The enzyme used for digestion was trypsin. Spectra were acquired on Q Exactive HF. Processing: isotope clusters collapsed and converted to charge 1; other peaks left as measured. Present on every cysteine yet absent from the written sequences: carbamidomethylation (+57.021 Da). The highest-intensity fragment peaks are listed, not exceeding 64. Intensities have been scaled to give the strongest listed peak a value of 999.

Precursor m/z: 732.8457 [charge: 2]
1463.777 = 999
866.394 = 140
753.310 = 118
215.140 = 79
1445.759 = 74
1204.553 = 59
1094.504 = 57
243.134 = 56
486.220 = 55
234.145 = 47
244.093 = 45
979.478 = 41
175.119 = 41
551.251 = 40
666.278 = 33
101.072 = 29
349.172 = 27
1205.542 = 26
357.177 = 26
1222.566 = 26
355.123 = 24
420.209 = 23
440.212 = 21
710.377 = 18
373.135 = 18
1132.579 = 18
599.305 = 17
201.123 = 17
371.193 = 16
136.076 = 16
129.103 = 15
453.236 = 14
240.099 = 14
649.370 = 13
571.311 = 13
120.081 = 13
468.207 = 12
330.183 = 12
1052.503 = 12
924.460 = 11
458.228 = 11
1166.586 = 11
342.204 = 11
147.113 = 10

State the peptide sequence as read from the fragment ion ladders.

The precursor's neutral mass is 1463.677 Da, given m/z 732.8457 and charge 2+.

Start at 19.018 (water plus a proton) and follow the y series from the C-terminus:
y1 147.113: +128.095 = K
y2 234.145: +87.032 = S
y3 349.172: +115.027 = D
y4 420.209: +71.037 = A
y5 551.251: +131.042 = M
y6 666.278: +115.027 = D
y7 753.310: +87.032 = S
y8 866.394: +113.084 = L/I
y9 979.478: +113.084 = L/I
y10 1094.504: +115.026 = D
y11 1222.566: +128.062 = Q
The whole peptide (MH+) lies 242.12 above the last y ion, matching perhaps E + L/I, or K + N, or N + Q (order unknown)

b fragments, read from the N-terminus, starting with one proton (1.007):
b2 243.134: +242.127 = perhaps E + L/I, or K + N (order unknown)
b3 371.193: +128.059 = Q
b4 486.220: +115.027 = D
b5 599.305: +113.085 = L/I

Partial sequence: (242.127 Da)QDLLSDMADSK. I and L are not distinguished.

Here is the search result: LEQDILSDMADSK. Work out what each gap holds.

LE weighs 242.127, for the gap of 242.127.
Peptide mass: 1463.681 Da (calculated).

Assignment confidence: 0.99
Identified fragments:
mz,ion
101.072,Q immonium
129.103,y1-18
147.113,y1
215.140,a2
234.145,y2
243.134,b2
342.204,int DIL
349.172,y3
355.123,int EQD-18
357.177,int QDI
371.193,b3
373.135,int EQD
420.209,y4
458.228,a4
468.207,b4-18
486.220,b4
551.251,y5
571.311,a5
599.305,b5
666.278,y6
753.310,y7
866.394,y8
979.478,y9
1094.504,y10
1204.553,y11-18
1205.542,y11-17
1222.566,y11